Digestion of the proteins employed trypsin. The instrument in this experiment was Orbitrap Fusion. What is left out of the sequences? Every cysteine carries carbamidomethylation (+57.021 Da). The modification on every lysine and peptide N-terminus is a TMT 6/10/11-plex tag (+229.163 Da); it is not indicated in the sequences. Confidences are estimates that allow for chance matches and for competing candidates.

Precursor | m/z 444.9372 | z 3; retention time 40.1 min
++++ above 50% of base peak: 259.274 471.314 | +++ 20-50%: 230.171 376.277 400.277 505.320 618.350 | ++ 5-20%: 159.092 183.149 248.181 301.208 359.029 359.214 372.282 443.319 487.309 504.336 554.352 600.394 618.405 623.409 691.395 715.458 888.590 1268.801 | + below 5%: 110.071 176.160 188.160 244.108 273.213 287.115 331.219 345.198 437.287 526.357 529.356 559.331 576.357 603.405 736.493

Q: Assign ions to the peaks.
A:
mz,ion
376.277,y1
505.320,y2
618.405,y3
715.458,y4
301.208,b1
400.277,b2
471.314,b3
618.350,b4
487.309,y2-H2O
600.394,y3-H2O
554.352,b4-CH4SO
273.213,a1
372.282,a2
443.319,a3
230.171,whole tag

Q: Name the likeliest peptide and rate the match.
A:
1. AVAM(+15.99)PLEK - very high, 99%

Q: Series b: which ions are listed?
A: b1, b2, b3 and b4.